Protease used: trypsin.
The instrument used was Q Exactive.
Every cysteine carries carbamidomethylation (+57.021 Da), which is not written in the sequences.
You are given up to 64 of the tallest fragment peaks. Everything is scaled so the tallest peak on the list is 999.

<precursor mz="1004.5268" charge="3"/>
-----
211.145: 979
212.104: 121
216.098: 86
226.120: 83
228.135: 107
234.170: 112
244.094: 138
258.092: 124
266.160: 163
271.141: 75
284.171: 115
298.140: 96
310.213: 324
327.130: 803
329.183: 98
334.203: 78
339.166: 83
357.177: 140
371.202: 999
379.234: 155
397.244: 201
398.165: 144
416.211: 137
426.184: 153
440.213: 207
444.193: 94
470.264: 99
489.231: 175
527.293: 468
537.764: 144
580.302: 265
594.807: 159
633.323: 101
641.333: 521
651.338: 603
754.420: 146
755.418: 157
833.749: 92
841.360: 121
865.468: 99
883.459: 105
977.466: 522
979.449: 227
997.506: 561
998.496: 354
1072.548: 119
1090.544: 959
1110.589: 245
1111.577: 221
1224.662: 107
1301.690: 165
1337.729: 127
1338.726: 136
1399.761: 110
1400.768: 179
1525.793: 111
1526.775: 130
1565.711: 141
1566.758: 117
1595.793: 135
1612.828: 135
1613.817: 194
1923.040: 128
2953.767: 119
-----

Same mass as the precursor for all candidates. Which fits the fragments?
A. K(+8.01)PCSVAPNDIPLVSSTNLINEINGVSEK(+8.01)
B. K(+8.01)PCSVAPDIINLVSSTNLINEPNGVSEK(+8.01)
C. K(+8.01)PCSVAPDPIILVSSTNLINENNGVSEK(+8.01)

A

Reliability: firm, 99%
Peak annotations: internal IP 211.145 | internal PN 212.104 | internal TN 216.098 | internal NL 228.135 | b2 234.170 | internal NE 244.094 | internal PC 258.092 | y2-H2O 266.160 | internal NGV 271.141 | y2 284.171 | internal PLV 310.213 | internal PND 327.130 | internal TNL 329.183 | internal INE-H2O 339.166 | internal INE 357.177 | y3 371.202 | internal PLVS 397.244 | internal APND 398.165 | internal STNL 416.211 | internal PNDI 440.213 | internal PCSV 444.193 | y4 470.264 | b9²⁺ 489.231 | y5 527.293 | b5 580.302 | b6-H2O 633.323 | y6 641.333 | b6 651.338 | y7 754.420 | y8-H2O 865.468 | y8 883.459 | b9 977.466 | y9 997.506 | b10-H2O 1072.548 | b10 1090.544 | y10 1110.589 | y12 1337.729 | y12+i 1338.726 | b13 1399.761 | b13+i 1400.768 | y14 1525.793 | y15-NH3 1595.793 | y15 1612.828